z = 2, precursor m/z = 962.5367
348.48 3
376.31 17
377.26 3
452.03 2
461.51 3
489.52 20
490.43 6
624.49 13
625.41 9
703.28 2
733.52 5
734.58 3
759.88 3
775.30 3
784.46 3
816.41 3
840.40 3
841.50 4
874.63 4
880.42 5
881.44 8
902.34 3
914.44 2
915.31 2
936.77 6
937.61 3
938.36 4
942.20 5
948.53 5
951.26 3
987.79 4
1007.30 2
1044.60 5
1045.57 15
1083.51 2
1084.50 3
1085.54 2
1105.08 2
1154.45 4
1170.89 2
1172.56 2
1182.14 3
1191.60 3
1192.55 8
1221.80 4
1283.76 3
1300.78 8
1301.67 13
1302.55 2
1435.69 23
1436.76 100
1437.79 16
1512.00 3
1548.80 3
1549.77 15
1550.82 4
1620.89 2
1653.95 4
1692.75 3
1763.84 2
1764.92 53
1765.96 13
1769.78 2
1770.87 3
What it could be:
#1 [+304.2071]-ALPFFGFSEPLAAPR: firm
Mods: a TMTpro tag on the N-terminus; Formula: C87[13C]7H139N19[15N]2O22; Monoisotopic mass: 1923.0579 Da; Mass error: +0.5 ppm; Matched intensity: 23%; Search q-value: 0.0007; From protein: Ubiquitin-like modifier-activating enzyme 1 (Uba1, Q02053); Precursor neutral mass: 1923.059 Da; Order taken from the database: P3-F4, F7-E9, P10-R15
Identified fragments: 376.31 b1 | 461.51 a2 | 489.52 b2 | 490.43 b2+i | 624.49 y6 | 733.52 b4 | 937.61 b6 | 1044.60 y10 | 1191.60 y11 | 1283.76 b9-NH3 | 1300.78 b9 | 1435.69 y13 | 1548.80 y14

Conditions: The sample was taken from Mus musculus. The sample: material: retina; mixed conditions: nine mouse strains at 4, 12 and 18 months, both sexes, plus pooled carrier channel. Digestion protease: trypsin. The spectra come from Orbitrap Eclipse, and fragmentation was by CID. The fragment scans are low resolution (about ±0.5 m/z).